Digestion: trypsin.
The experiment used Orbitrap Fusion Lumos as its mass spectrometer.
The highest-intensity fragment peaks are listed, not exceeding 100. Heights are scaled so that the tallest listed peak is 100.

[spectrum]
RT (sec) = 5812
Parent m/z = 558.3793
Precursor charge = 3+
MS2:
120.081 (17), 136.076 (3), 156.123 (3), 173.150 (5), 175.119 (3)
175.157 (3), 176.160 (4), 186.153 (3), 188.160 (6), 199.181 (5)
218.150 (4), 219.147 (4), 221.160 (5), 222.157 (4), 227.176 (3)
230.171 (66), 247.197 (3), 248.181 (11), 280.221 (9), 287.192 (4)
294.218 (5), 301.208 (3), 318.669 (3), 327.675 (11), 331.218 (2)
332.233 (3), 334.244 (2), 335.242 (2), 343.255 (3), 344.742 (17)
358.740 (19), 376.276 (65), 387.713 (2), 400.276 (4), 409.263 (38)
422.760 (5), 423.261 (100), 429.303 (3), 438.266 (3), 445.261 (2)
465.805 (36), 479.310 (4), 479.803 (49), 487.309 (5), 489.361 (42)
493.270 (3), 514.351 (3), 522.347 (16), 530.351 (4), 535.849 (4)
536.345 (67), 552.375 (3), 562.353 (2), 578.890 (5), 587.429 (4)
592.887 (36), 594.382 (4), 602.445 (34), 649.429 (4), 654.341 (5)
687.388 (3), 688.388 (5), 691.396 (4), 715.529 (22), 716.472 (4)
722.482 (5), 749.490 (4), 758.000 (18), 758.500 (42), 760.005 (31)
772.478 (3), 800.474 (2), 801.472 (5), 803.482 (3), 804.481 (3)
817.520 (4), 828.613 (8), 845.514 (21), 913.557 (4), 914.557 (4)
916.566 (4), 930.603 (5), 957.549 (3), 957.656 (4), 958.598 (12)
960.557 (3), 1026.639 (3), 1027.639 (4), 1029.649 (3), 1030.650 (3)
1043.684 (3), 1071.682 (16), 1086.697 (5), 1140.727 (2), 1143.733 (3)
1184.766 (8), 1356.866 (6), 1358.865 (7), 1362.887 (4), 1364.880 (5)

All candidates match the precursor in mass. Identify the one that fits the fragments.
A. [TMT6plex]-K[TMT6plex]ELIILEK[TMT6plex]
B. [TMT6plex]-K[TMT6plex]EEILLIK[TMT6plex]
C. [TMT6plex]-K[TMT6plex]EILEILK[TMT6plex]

B

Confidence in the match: firm, 99%
Ions assigned: 376.276 = y1 | 489.361 = y2 | 602.445 = y3 | 715.529 = y4 | 828.613 = y5 | 957.656 = y6 | 1086.697 = y7 | 587.429 = b1 | 294.218 = b1++ | 716.472 = b2 | 358.740 = b2++ | 845.514 = b3 | 423.261 = b3++ | 958.598 = b4 | 479.803 = b4++ | 1071.682 = b5 | 536.345 = b5++ | 1184.766 = b6 | 592.887 = b6++ | 649.429 = b7++ | 817.520 = a3 | 930.603 = a4 | 1043.684 = a5 | 552.375 = p-H2O+++ | 199.181 = internal IL-CO | 227.176 = internal IL | 230.171 = intact tag